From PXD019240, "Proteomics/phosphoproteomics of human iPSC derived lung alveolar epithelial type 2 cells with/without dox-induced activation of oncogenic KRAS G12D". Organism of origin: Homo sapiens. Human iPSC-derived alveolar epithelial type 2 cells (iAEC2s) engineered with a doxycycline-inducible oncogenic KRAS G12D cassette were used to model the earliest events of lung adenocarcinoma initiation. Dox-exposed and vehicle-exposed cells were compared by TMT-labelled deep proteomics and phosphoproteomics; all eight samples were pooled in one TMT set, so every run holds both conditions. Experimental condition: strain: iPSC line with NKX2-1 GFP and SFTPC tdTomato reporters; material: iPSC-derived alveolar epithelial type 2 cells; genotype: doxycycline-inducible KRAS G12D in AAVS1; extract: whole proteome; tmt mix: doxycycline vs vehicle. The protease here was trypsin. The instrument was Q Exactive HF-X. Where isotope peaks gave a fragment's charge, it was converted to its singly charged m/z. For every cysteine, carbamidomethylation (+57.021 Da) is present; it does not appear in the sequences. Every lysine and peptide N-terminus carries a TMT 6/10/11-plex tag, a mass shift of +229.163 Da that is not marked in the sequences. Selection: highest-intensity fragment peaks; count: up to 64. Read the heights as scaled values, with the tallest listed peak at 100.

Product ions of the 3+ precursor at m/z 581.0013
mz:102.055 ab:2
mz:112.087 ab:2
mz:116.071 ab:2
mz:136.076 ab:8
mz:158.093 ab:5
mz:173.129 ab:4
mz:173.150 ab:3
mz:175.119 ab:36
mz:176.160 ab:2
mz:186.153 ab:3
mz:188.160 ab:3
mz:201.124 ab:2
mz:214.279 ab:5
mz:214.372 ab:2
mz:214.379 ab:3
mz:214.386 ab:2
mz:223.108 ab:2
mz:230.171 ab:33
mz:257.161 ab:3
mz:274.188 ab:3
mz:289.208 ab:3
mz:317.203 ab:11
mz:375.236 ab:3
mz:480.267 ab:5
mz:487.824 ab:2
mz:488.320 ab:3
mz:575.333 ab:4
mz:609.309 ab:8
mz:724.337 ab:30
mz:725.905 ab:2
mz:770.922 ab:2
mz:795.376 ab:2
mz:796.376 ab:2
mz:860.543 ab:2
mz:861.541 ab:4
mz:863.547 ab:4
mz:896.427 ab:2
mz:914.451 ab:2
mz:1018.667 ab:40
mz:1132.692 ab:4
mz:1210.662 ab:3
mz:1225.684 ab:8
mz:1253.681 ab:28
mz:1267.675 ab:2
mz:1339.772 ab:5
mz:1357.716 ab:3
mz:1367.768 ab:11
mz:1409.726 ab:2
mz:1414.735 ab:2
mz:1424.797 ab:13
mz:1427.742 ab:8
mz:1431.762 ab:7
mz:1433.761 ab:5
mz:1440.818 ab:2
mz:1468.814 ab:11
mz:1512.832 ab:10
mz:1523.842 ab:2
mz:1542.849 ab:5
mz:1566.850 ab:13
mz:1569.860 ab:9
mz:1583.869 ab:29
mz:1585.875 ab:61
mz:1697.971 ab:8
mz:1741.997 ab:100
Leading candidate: SYEDATKITVR
Confidence: 0.99
Modifications: only the fixed ones
Molecular formula: C71[13C]8H131N17[15N]2O24
Calculated monoisotopic mass: 1739.9823 Da
Explained intensity: 35%
Bond coverage: 10 of 10
Organism: Homo sapiens
Observed mass: 1739.982 Da
Ions assigned:
175.119 → y1 +R
274.188 → y2 +V
375.236 → y3 +T
488.320 → y4 +I
1132.692 → y8
1424.797 → y10 +YE
317.203 → b1 +S
480.267 → b2 +Y
609.309 → b3 +E
724.337 → b4 +D
795.376 → b5 +A
896.427 → b6 +T
1253.681 → b7 +K
158.093 → y1-NH3
257.161 → y2-NH3
289.208 → a1
1225.684 → a7
102.055 → immonium E
112.087 → immonium R-NH3
136.076 → immonium Y
230.171 → intact tag